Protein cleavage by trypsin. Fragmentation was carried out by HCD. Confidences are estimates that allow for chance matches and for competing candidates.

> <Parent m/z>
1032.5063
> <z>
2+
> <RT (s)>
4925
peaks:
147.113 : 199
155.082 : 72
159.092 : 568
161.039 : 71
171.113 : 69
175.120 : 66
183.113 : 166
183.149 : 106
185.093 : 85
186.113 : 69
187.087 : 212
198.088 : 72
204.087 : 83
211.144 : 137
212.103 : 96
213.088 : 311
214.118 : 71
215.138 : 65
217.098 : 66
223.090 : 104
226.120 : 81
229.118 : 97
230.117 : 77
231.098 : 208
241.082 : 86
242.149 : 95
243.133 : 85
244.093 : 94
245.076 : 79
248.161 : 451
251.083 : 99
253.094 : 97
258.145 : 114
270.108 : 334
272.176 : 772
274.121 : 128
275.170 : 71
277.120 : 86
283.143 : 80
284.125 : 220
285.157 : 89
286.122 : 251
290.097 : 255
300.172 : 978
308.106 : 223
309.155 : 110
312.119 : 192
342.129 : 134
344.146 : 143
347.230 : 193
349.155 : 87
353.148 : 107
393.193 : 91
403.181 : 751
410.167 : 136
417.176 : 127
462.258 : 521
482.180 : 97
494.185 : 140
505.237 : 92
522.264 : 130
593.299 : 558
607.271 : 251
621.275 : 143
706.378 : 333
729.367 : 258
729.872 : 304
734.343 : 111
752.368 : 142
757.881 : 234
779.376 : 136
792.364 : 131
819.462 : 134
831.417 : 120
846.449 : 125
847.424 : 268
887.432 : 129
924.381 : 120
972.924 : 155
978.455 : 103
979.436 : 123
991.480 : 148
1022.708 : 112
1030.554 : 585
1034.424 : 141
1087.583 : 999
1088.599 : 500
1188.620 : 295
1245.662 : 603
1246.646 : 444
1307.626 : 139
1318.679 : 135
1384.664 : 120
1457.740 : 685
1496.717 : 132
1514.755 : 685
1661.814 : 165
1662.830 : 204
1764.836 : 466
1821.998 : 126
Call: IWCFGPDGTGPNLLMDVTK (prob. 0.99)
Modified residues: none | Precursor error: +6.0 ppm | Matched intensity: 61% | Backbone bonds with an ion: 15 of 18 | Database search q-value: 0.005 | Stretches of unproven order: I1-W2, P6-D7, P11-N12
Annotation: {"147.113": "y1", "155.082": "internal-GP", "159.092": "immonium W", "185.093": "internal-PD-CO", "212.103": "internal-PN", "213.088": "internal-PD", "223.090": "internal-CF-CO", "248.161": "y2", "251.083": "internal-CF", "270.108": "internal-GPD", "272.176": "a2", "290.097": "internal-WC", "300.172": "b2", "308.106": "internal-CFG", "347.230": "y3", "403.181": "b3", "417.176": "internal-FGPD", "462.258": "y4", "494.185": "internal-WCFG", "593.299": "y5", "607.271": "b5", "706.378": "y6", "729.367": "y14++", "729.872": "y14++ 13C", "757.881": "y15++", "819.462": "y7", "831.417": "y16++", "1030.554": "y9", "1087.583": "y10", "1188.620": "y11", "1245.662": "y12", "1457.740": "y14", "1514.755": "y15", "1661.814": "y16", "1662.830": "y16 13C", "1764.836": "y17"}